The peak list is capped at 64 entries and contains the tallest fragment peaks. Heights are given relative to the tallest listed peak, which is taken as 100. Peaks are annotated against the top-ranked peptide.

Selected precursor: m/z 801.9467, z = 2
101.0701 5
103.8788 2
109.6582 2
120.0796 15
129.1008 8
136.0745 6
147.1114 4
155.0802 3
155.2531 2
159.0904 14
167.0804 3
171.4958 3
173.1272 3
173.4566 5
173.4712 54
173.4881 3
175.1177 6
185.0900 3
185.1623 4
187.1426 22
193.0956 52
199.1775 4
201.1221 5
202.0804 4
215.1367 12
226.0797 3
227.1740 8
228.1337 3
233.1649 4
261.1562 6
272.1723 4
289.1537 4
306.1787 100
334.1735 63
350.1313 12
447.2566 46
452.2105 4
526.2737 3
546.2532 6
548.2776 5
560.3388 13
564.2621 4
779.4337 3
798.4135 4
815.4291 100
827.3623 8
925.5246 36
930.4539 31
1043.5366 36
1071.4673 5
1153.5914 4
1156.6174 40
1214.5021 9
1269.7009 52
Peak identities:
imm(Q) 101.0701
imm(Y) 136.0745
y1 175.1177
a1 193.0956
int(II-28) 199.1775
int(II) 227.1740
a2 306.1787
b2 334.1735
b3 447.2566
y5 548.2776
b4 560.3388
y8 815.4291
y9 930.4539
y10 1043.5366
y11 1156.6174
y12 1269.7009
Call: [Carbamidomethyl]-YIIILDPAVSTGQR [0.70]
Observed mass: 1601.879 Da

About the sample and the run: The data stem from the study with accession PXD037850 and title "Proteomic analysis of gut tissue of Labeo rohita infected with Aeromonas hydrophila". Sample source (organism): Labeo rohita. The sample: material: intestine tissue; treatment: vehicle (PBS injection); time: 48 hours post infection. Enzyme: trypsin. Mass spectrometer Orbitrap Fusion, fragmentation HCD.